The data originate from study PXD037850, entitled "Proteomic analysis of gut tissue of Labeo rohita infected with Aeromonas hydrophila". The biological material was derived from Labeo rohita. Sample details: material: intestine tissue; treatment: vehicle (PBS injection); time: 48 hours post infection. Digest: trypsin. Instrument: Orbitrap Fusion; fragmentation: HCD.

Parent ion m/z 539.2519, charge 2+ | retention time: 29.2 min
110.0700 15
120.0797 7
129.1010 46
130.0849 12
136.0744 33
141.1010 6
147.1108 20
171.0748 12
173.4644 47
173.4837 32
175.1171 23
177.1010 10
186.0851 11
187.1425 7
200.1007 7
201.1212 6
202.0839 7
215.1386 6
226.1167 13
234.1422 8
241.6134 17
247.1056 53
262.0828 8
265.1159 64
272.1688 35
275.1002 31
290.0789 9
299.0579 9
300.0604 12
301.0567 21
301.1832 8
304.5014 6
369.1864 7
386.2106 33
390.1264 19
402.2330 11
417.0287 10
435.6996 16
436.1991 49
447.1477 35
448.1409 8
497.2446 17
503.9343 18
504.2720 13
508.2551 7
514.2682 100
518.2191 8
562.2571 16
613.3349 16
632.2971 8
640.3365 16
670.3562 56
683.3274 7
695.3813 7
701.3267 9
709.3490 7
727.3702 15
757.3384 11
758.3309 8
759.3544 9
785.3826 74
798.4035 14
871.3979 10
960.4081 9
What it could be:
1) EYDGVQNPR (confidence 0.99)
Modified residues: none
Formula: C45H68N14O17
Theoretical neutral mass: 1076.4887 Da
Bond coverage: 7 of 8
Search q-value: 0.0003
From protein: Membrane-associated progesterone receptor component 2 (H4Q32_011085, A0ABQ8LVE4)
Position in protein: 88-96
Organism: Labeo rohita
Precursor neutral mass: 1076.489 Da
Stretches of unproven order: E1-Y2
Matched peaks: y1 (175.1171), y2 (272.1688), y3 (386.2106), y4 (514.2682), y5 (613.3349), y6 (670.3562), y7 (785.3826), y3-17 (369.1864), y4-17 (497.2446), b2-18 (275.1002), b3-18 (390.1264), b4-18 (447.1477), a2 (265.1159), immonium Y (136.0744)